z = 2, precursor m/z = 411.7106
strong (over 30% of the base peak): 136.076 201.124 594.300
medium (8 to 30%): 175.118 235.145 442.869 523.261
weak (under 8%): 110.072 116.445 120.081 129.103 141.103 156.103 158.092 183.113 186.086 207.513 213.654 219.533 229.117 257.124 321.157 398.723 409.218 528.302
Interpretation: DLANAYR, probability 95%
Molecular formula: C35H55N11O12 | Theoretical neutral mass: 821.4032 Da | Cleavages seen: 4 of 6 | Neutral mass: 821.407 Da | Order not shown by the fragments: D1-L2, A5-Y6
Ions assigned: 201.124 a2, 594.300 y5, 136.076 immonium Y, 523.261 y4, 175.118 y1, 229.117 b2, 409.218 y3, 186.086 internal-AN, 321.157 y2-NH3, 257.124 internal-ANA, 158.092 y1-NH3

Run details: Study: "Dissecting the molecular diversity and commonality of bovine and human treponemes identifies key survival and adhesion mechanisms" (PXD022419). Conditions of this sample: material: cell pellet. The protein sample was treated with trypsin for digestion. MS instrument: Q Exactive.